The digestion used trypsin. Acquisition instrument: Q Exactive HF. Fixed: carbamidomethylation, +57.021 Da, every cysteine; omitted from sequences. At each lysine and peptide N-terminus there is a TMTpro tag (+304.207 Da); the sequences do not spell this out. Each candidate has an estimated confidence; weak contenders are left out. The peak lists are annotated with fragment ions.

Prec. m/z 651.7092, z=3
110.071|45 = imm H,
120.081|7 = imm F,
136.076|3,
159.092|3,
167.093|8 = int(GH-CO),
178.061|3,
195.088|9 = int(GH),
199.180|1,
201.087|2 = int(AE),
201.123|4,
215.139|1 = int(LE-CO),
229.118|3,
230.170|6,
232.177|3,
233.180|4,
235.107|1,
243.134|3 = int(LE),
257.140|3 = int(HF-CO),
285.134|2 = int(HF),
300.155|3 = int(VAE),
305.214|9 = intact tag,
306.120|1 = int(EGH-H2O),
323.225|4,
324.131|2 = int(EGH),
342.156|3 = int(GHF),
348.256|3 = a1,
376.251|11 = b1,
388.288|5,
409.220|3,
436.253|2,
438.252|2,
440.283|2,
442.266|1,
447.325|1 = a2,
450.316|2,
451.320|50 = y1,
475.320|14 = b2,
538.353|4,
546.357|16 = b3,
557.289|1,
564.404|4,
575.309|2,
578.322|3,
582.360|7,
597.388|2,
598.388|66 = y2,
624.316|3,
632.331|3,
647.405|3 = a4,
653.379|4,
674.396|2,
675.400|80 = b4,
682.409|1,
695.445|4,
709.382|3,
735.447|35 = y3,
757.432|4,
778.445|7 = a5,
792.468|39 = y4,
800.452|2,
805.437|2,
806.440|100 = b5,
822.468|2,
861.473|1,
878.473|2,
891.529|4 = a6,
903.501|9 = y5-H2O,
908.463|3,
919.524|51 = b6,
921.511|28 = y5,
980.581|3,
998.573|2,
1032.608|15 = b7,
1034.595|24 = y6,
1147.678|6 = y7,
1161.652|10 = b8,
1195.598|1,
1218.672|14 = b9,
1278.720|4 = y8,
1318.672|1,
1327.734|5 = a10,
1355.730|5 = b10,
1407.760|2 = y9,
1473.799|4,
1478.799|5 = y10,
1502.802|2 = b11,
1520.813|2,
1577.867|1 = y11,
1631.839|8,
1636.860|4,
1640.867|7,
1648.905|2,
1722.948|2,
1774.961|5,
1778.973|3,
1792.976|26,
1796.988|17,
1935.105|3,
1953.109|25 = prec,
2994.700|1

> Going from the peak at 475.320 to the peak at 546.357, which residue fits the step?
It works out to 71.037, which fits alanine (A) (residue mass 71.037).

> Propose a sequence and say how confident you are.
AVAEMILEGHFK
Conf.: almost certain, 99%

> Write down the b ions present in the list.
b1, b2, b3, b4, b5, b6, b7, b8, b9, b10 and b11.